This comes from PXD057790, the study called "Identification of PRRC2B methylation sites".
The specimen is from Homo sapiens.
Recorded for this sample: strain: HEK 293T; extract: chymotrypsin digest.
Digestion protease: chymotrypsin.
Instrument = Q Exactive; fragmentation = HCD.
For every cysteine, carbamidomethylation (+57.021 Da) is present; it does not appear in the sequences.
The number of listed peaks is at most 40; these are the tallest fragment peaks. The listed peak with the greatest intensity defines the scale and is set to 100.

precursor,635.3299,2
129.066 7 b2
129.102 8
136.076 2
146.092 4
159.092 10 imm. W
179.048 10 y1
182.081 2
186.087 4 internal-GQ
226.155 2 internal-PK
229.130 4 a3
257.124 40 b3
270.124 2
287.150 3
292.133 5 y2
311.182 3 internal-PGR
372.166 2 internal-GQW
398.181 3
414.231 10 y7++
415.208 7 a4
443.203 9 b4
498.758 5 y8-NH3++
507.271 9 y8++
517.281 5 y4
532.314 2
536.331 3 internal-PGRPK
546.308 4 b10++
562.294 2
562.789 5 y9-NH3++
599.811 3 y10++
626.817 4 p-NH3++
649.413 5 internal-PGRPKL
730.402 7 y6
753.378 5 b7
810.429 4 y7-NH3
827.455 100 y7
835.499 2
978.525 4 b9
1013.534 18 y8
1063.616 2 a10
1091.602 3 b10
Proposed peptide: AGQWPGRPKLC
Probability correct: 0.99
Mods: only the fixed ones
Share of listed intensity explained: 90%
Bonds covered: 8 of 10
From protein: Protein PRRC2B (PRRC2B, Q5JSZ5)
Organism: Homo sapiens